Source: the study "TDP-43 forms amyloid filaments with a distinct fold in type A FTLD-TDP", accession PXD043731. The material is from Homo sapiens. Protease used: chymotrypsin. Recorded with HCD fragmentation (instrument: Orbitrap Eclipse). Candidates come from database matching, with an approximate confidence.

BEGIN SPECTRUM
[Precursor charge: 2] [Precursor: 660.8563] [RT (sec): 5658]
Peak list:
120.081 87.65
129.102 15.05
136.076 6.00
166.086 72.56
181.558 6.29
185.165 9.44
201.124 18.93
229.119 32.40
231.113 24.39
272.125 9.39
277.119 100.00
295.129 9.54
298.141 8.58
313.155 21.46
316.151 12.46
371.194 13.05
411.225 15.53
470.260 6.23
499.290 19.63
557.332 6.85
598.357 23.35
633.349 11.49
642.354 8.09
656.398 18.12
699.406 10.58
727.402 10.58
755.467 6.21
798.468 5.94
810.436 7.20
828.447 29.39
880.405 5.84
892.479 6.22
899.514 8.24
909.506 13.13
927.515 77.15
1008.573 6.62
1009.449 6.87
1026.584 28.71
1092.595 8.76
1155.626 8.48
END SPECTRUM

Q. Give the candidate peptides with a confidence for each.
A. LDSLKVGDVVEF, 99%

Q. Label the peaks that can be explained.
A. y1 +F = 166.09, y2 +E = 295.13, y8 = 892.48, y10 +SL = 1092.60, b2 +LD = 229.12, b3 +S = 316.15, b5 +LK = 557.33, b6 +V = 656.40, b8 +GD = 828.45, b9 +V = 927.52, b10 +V = 1026.58, b11 +E = 1155.63, y2-H2O = 277.12, b3-H2O = 298.14, b4-H2O = 411.23, b8-H2O = 810.44, b9-H2O = 909.51, b10-H2O = 1008.57, a2 = 201.12, internal VGD = 272.13, internal VGDV = 371.19, F immonium = 120.08

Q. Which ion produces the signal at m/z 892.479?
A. m/z 892.479: y8, the last 8 residues (KVGDVVEF), charge 1+.

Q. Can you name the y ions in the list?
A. y1, y2, y8 and y10.

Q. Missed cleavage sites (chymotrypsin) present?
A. Yes, 2; the enzyme did not cut after L1 and L4.